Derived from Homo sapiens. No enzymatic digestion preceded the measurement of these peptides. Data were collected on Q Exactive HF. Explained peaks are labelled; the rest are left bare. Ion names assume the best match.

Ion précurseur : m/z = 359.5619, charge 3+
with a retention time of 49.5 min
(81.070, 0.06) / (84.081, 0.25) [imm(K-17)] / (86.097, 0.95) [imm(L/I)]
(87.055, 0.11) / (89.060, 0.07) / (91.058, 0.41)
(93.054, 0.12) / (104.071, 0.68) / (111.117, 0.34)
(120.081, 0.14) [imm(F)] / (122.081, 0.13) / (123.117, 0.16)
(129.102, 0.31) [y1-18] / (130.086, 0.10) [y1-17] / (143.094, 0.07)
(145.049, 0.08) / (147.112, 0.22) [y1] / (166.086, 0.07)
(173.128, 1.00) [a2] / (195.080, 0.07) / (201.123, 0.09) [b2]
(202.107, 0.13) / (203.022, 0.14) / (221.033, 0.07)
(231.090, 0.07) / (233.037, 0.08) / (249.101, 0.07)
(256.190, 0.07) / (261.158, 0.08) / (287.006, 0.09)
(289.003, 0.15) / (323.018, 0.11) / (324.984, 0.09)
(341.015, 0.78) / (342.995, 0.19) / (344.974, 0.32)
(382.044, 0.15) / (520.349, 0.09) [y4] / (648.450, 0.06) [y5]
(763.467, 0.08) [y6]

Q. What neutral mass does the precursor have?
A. Multiplying (m/z − 1.00728) by 3 gives a neutral mass of 1075.664 Da.

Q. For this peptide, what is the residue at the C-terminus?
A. K = lysine.

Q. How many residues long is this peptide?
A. The peptide has 9 residues.

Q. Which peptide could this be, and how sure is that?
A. SLLDKFLIK (0.99)

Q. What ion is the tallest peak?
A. That peak, m/z 173.128, is a2: the first 2 residues (SL), charge 1+, minus CO.

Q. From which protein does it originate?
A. 14-3-3 protein eta (YWHAH, Q04917), residues 102 to 110.

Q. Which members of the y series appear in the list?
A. y1, y4, y5 and y6.

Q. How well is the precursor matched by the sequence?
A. We calculate m/z 359.5620, so the error is -0.2 ppm.